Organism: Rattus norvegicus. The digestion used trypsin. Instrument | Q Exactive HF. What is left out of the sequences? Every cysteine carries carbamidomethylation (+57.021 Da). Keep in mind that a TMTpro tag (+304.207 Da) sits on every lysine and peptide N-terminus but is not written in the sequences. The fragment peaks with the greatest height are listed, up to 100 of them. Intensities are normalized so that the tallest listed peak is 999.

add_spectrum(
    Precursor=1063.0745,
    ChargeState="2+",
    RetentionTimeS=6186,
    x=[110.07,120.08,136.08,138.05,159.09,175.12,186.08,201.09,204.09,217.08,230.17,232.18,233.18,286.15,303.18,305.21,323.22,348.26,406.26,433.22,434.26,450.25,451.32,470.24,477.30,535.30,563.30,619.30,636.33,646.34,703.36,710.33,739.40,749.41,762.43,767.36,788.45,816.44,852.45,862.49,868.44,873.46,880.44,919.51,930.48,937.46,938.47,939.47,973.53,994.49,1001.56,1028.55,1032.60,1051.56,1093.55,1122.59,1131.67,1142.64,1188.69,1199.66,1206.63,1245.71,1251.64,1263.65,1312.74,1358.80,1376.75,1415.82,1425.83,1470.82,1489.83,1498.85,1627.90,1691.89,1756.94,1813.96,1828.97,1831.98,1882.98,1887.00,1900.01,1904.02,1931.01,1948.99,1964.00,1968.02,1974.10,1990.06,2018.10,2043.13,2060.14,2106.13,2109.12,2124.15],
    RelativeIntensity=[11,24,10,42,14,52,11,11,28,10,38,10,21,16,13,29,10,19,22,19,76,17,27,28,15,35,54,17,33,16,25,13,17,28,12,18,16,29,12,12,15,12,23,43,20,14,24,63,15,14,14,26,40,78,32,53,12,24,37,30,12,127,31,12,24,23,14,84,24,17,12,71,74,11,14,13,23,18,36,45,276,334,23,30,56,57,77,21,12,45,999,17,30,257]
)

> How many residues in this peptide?
Number of residues: 16.

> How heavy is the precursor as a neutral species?
Taking the proton mass 1.00728 off the m/z and then multiplying by 2 gives 2124.134 Da.

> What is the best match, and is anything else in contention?
EEM[+15.9949]GIGGVLGLLWFQR
Match confidence: 0.99
Runners-up: none found

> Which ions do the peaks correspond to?
1245.71 -> y11 | 1415.82 -> y13 | 434.26 -> b1 | 1627.90 -> y15-CH4SO | 1498.85 -> y14-CH4SO | 563.30 -> b2 | 175.12 -> y1 | 919.51 -> y7 | 1032.60 -> y8 | 1188.69 -> y10 | 535.30 -> a2 | 636.33 -> y4 | 1093.55 -> b8 | 1199.66 -> b10-CH4SO | 816.44 -> b5-CH4SO | 305.21 -> cleaved tag | 749.41 -> y5 | 703.36 -> b4-CH4SO | 1425.83 -> b12-CH4SO | 120.08 -> immonium F | 1142.64 -> b9-CH4SO | 1312.74 -> b11-CH4SO | 880.44 -> b5 | 1358.80 -> y12 | 406.26 -> a1 | 930.48 -> b7-CH4SO | 433.22 -> y3-NH3 | 767.36 -> b4 | 619.30 -> y4-NH3 | 450.25 -> y3 | 286.15 -> y2-NH3 | 646.34 -> b3-CH4SO | 994.49 -> b7 | 937.46 -> b6 | 1376.75 -> b11 | 159.09 -> immonium W | 710.33 -> b3 | 303.18 -> y2 | 1206.63 -> b9 | 852.45 -> a5 | 1489.83 -> b12 | 873.46 -> b6-CH4SO | 1263.65 -> b10 | 1131.67 -> y9 | 862.49 -> y6 | 1691.89 -> y15

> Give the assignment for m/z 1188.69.
The peak at m/z 1188.69 is y10: the last 10 residues (GVLGLLWFQR), charge 1+.